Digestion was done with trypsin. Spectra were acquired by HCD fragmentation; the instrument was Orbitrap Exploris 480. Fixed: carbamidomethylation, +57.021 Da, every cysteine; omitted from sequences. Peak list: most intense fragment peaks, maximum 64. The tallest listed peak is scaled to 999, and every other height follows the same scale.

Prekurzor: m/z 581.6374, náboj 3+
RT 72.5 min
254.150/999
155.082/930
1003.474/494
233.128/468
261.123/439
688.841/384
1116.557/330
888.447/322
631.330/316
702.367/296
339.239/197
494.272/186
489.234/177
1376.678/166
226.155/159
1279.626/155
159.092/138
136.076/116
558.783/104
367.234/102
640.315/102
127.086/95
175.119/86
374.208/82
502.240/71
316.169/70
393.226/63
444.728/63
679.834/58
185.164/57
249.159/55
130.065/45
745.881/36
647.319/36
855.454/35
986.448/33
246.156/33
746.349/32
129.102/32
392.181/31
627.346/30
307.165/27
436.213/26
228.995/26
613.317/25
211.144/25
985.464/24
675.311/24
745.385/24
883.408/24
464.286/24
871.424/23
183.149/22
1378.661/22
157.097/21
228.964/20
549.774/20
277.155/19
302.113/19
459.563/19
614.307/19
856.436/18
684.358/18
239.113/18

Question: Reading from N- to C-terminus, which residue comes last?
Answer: Arginine, written R.

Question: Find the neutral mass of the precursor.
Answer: 1741.890 Da [(m/z − 1.00728) × 3].

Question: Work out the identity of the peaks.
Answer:
127.086: a2
129.102: int(GV-CO)
136.076: immonium Y
155.082: b2
157.097: int(GV)
159.092: immonium W
175.119: y1
183.149: int(IP-CO)
211.144: int(IP)
226.155: a3
233.128: int(PY-CO)
239.113: int(HT)
246.156: y2
249.159: int(YI-CO)
254.150: b3
261.123: int(PY)
277.155: int(YI)
302.113: int(DW)
307.165: y5-H2O^2
316.169: y5^2
339.239: a4
367.234: b4
374.208: int(IPY)
392.181: int(YID)
393.226: y3
436.213: y7-NH3^2
444.728: y7^2
464.286: b5
489.234: int(PYID)
494.272: y4
502.240: y8^2
549.774: y9-H2O^2
558.783: y9^2
613.317: y5-H2O
614.307: y5-NH3
627.346: b6
631.330: y5
640.315: y10^2
675.311: int(PYIDW)
679.834: y11-H2O^2
684.358: y6-H2O
688.841: y11^2
702.367: y6
745.385: y12^2
745.881: y12^2+i
746.349: int(PYIDWA)
855.454: b8
871.424: y7-NH3
888.447: y7
985.464: y8-H2O
986.448: y8-NH3
1003.474: y8
1116.557: y9
1279.626: y10
1376.678: y11

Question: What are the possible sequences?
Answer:
- PGVIPYIDWAHTFAR (confidence 99%)

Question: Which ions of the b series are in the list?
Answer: b2, b3, b4, b5, b6 and b8.